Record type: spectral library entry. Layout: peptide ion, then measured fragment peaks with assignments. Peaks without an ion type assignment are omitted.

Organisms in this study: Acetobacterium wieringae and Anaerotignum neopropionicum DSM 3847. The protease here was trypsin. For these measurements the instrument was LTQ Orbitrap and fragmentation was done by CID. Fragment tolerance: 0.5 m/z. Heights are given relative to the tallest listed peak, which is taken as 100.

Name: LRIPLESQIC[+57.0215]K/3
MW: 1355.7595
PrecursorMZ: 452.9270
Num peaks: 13
307.3 8 y2
318.4 57 y5++
361.9 100 b6++
383.2 56 y6++ or b3
420.4 24 y3
447.2 18 p-H2O+++
460.3 8 b8-H2O++
526.0 12 b9++
548.4 15 y4
593.6 65 b5
606.0 41 b10++
635.4 53 y5
722.7 23 b6
Est. probability: 0.99

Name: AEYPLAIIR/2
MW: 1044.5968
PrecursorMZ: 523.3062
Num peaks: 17
173.1 5 a2
175.1 2 y1
200.9 14 b2
288.2 17 y2
341.8 4 y6++
364.1 19 b3
401.4 6 y3
423.3 61 y7++
472.5 5 y4
514.2 8 p-H2O++
574.3 3 b5
585.5 4 y5
645.2 4 b6
682.6 100 y6
758.3 19 b7
845.6 58 y7
871.4 4 b8
Est. probability: 0.99